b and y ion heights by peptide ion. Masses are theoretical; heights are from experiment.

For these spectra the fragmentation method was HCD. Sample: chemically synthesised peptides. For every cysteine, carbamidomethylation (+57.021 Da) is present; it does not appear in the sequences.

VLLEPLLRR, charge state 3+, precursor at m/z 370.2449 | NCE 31
175.119, 19 <y1>
213.160, 9 <b2>
327.724, 100 <y5 2+>
331.220, 1 <y2>
392.245, 19 <y6 2+>
444.304, 3 <y3>
448.787, 87 <y7 2+>
505.329, 55 <y8 2+>
557.388, 2 <y4>
654.441, 17 <y5>
783.484, 3 <y6>

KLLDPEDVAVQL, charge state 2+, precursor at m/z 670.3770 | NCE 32
132.102, 12 <y1>
260.160, 29 <y2>
355.270, 5 <b3>
359.229, 4 <y3>
406.213, 6 <b7 2+>
455.748, 10 <b8 2+>
470.297, 24 <b4>
491.266, 14 <b9 2+>
540.800, 3 <b10 2+>
696.393, 5 <b6>
811.420, 30 <b7>
910.488, 41 <b8>
981.525, 100 <b9>
1080.594, 62 <b10>
1208.652, 3 <b11>

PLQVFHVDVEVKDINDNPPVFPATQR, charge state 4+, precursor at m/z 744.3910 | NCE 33
175.119, 10 <y1>
211.144, 20 <b2>
286.661, 22 <y5 2+>
303.178, 3 <y2>
339.203, 33 <b3>
360.195, 9 <y6 2+>
361.703, 11 <b6 2+>
404.225, 7 <y3>
411.237, 4 <b7 2+>
438.271, 14 <b4>
458.256, 15 <y8 2+>
468.751, 12 <b8 2+>
475.262, 14 <y4>
502.937, 1 <b13 3+>
506.782, 85 <y9 2+>
518.285, 4 <b9 2+>
540.631, 1 <b14 3+>
572.315, 100 <y5>
578.646, 1 <b15 3+>
582.806, 13 <b10 2+>
585.340, 9 <b5>
616.988, 10 <b16 3+>
632.340, 4 <b11 2+>
655.002, 4 <b17 3+>
680.357, 1 <y18 3+>
687.353, 2 <b18 3+>
696.388, 1 <b12 2+>
719.383, 52 <y6>
722.398, 14 <b6>
753.901, 13 <b13 2+>
810.443, 3 <b14 2+>
818.452, 25 <y7>
821.467, 9 <b7>
856.442, 1 <y15 2+>
867.465, 4 <b15 2+>
915.505, 96 <y8>
924.978, 9 <b16 2+>
936.494, 8 <b8>
982.000, 11 <b17 2+>
1012.557, 28 <y9>
1035.562, 7 <b9>
1126.600, 2 <y10>
1128.587, 1 <b20 2+>
1164.605, 12 <b10>
1241.627, 2 <y11>
1263.673, 12 <b11>

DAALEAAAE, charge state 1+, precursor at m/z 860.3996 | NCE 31
148.060, 6 <y1>
187.071, 18 <b2>
219.098, 13 <y2>
258.108, 100 <b3>
371.193, 39 <b4>
500.235, 38 <b5>
571.272, 51 <b6>
642.309, 32 <b7>

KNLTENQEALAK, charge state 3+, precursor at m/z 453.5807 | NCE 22
147.113, 20 <y1>
201.639, 3 <y4 2+>
218.150, 37 <y2>
229.142, 3 <b4 2+>
243.145, 5 <b2>
266.160, 2 <y5 2+>
293.663, 4 <b5 2+>
330.190, 12 <y6 2+>
331.234, 43 <y3>
350.685, 22 <b6 2+>
356.229, 33 <b3>
387.211, 18 <y7 2+>
402.271, 100 <y4>
414.714, 20 <b7 2+>
451.733, 2 <y8 2+>
457.277, 32 <b4>
479.235, 10 <b8 2+>
502.256, 5 <y9 2+>
514.754, 5 <b9 2+>
531.314, 95 <y5>
571.296, 2 <b10 2+>
586.320, 53 <b5>
606.815, 1 <b11 2+>
659.372, 29 <y6>
700.362, 17 <b6>
773.415, 15 <y7>
828.421, 8 <b7>
902.458, 1 <y8>
957.464, 1 <b8>
1028.501, 3 <b9>

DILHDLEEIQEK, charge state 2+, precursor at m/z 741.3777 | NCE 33
147.113, 20 <y1>
229.118, 44 <b2>
276.155, 22 <y2>
342.202, 4 <b3>
388.195, 2 <y6 2+>
404.214, 16 <y3>
418.711, 1 <b7 2+>
479.261, 20 <b4>
483.232, 3 <b8 2+>
517.298, 19 <y4>
570.780, 100 <y9 2+>
594.288, 29 <b5>
627.322, 31 <y10 2+>
646.341, 15 <y5>
683.864, 5 <y11 2+>
707.372, 15 <b6>
775.383, 14 <y6>
836.415, 19 <b7>
888.467, 27 <y7>
965.457, 44 <b8>
1003.494, 62 <y8>
1078.542, 17 <b9>
1140.553, 36 <y9>
1206.600, 7 <b10>
1253.637, 8 <y10>
1335.643, 3 <b11>

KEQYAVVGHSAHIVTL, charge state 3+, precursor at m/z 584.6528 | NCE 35
132.102, 18 <y1>
233.150, 63 <y2>
258.145, 4 <b2>
310.656, 2 <b5 2+>
386.203, 6 <b3>
506.764, 3 <b9 2+>
549.267, 4 <b4>
550.280, 12 <b10 2+>
585.799, 17 <b11 2+>
620.304, 11 <b5>
654.328, 100 <b12 2+>
710.870, 17 <b13 2+>
719.372, 15 <b6>
760.404, 4 <b14 2+>
818.441, 6 <b7>
875.462, 5 <b8>
934.510, 2 <y9>
1012.521, 3 <b9>
1033.579, 2 <y10>
1170.590, 13 <b11>

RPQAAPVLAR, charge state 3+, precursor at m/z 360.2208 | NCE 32
175.119, 42 <y1>
191.614, 15 <b3 2+>
227.132, 6 <b4 2+>
246.156, 15 <y2>
254.161, 24 <b2>
262.651, 4 <b5 2+>
278.184, 14 <y5 2+>
311.177, 1 <b6 2+>
359.240, 56 <y3>
382.220, 47 <b3>
453.257, 96 <b4>
458.309, 41 <y4>
524.294, 46 <b5>
555.361, 100 <y5>
626.398, 2 <y6>
720.415, 2 <b7>

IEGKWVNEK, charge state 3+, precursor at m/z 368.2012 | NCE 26
147.113, 22 <y1>
243.134, 13 <b2>
276.155, 16 <y2>
390.198, 44 <y3>
402.224, 11 <y6 2+>
430.735, 56 <y7 2+>
489.267, 51 <y4>
495.256, 54 <y8 2+>
675.346, 100 <y5>
803.441, 5 <y6>
860.462, 2 <y7>

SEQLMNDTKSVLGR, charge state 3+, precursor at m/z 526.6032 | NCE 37
175.119, 17 <y1>
217.082, 45 <b2>
232.140, 21 <y2>
330.214, 5 <y6 2+>
345.140, 17 <b3>
345.224, 30 <y3>
380.737, 17 <y7 2+>
438.251, 11 <y8 2+>
444.293, 22 <y4>
458.225, 3 <b4>
495.272, 31 <y9 2+>
531.325, 100 <y5>
560.793, 39 <y10 2+>
617.335, 18 <y11 2+>
659.420, 30 <y6>
681.364, 2 <y12 2+>
760.468, 32 <y7>
875.495, 19 <y8>
989.537, 29 <y9>
1120.578, 18 <y10>

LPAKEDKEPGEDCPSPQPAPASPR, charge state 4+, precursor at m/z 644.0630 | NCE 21
264.150, 18 <y5 2+>
348.195, 36 <y7 2+>
430.241, 1 <y4>
456.245, 2 <b8 2+>
460.751, 25 <y9 2+>
527.294, 83 <y5>
551.919, 13 <b15 3+>
584.270, 4 <b16 3+>
598.331, 4 <y6>
626.956, 35 <b17 3+>
655.317, 1 <b12 2+>
659.307, 15 <b18 3+>
682.986, 23 <b19 3+>
695.383, 83 <y7>
735.332, 9 <b13 2+>
823.442, 1 <y8>
827.375, 100 <b15 2+>
875.901, 2 <b16 2+>
920.495, 3 <y9>
939.931, 63 <b17 2+>
1023.975, 6 <b19 2+>